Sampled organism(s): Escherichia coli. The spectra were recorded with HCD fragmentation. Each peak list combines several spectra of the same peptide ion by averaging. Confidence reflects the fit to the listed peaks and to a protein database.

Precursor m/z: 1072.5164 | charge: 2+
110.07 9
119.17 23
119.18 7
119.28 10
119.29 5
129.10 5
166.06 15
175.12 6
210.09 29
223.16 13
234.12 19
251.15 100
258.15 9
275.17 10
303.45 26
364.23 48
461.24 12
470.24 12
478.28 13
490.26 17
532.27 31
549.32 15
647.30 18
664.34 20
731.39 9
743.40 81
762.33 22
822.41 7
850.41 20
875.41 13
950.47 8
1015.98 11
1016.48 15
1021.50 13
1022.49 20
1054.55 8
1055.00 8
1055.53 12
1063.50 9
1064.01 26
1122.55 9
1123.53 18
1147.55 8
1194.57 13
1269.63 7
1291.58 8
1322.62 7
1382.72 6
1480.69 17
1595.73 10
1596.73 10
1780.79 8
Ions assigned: {"275.17": "y2 +QK", "461.24": "y4 +GE", "532.27": "y5 +A", "647.30": "y6 +D", "762.33": "y7 +D", "875.41": "y8 +I", "1022.49": "y9 +F", "1123.53": "y10 +T", "1194.57": "y11 +A", "1322.62": "y12 +Q", "1480.69": "y14 +GT", "1595.73": "y15 +D", "1780.79": "y17 +NA", "1015.98": "y19++ +HI", "251.15": "b2 +LH", "364.23": "b3 +I", "478.28": "b4 +N", "549.32": "b5 +A", "664.34": "b6 +D", "822.41": "b8 +GT", "950.47": "b9 +Q", "1021.50": "b10 +A", "1122.55": "b11 +T", "1269.63": "b12 +F", "1382.72": "b13 +I", "129.10": "y1-H2O", "258.15": "y2-NH3", "223.16": "a2", "1063.50": "parent-H2O++", "1064.01": "parent-NH3++", "110.07": "H immonium", "1016.48": "y19++ iso1", "1596.73": "y15 iso1"}
Putative peptide: LHINADGTQATFIDDAGEQK
Reliability: 99%
Also possible: n/a
Formula: C91H142N26O34 | Calculated mass: 2143.0182 Da | Share of listed intensity explained: 63% | Cleavages seen: 16 of 19 | Residues the ladder does not order: G7-T8, G17-E18, Q19-K20